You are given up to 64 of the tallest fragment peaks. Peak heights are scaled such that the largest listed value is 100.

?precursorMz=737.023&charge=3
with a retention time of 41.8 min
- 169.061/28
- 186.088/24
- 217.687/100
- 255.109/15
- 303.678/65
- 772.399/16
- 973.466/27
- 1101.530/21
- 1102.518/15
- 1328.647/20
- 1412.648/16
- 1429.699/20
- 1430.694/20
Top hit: GQSATATYTNLQNSYYNGKK (probable)
Chemical formula: C95H145N27O34
Calculated monoisotopic mass: 2208.0447 Da
Intensity explained: 49%
Backbone bonds with an ion: 6 of 19
Observed mass: 2208.047 Da
Ions assigned: [(169.061, "b2-NH3"), (973.466, "y8"), (186.088, "b2"), (1101.530, "y9"), (1430.694, "y12 M+1"), (1429.699, "y12"), (1328.647, "y11"), (772.399, "y6"), (255.109, "b3-H2O")]

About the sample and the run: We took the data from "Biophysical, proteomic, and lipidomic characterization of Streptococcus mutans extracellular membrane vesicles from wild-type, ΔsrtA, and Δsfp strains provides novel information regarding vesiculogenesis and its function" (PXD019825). The sample derives from Streptococcus mutans serotype C. Conditions of this sample: material: cytoplasmic membrane; medium: Terleckyj defined medium; genotype: wild type. Protease: trypsin. What were the spectra measured on? Q Exactive HF.